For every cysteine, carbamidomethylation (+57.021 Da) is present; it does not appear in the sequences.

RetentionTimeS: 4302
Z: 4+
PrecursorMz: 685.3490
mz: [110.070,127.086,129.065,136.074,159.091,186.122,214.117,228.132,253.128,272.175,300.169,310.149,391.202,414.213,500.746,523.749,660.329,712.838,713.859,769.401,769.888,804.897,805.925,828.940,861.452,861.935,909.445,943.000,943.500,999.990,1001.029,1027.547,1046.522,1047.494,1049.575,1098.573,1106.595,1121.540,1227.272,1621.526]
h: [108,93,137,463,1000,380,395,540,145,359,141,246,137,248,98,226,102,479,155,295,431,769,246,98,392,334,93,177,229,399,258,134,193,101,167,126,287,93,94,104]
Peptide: GAVWLNVNYLALGALHHYGHLEGPH
Confidence: highly likely
PTMs: none | Theoretical neutral mass: 2737.3877 Da | Protein match: Mannosyl-oligosaccharide glucosidase (MOGS, Q13724) | Species: Homo sapiens | Neutral mass: 2737.367 Da
Fragment ions:
m/z 110.070: H immonium
m/z 129.065: b2
m/z 136.074: Y immonium
m/z 159.091: W immonium
m/z 186.122: int(NV-28)
m/z 214.117: int(NV)
m/z 228.132: b3
m/z 253.128: y2
m/z 272.175: int(WL-28)
m/z 300.169: int(WL)
m/z 310.149: y3
m/z 414.213: b4
m/z 523.749: y9^2
m/z 712.838: y13^2
m/z 769.401: y14^2
m/z 804.897: y15^2
m/z 861.452: y16^2
m/z 999.990: y18^2

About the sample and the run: Sample species: Homo sapiens. Fragmented by HCD.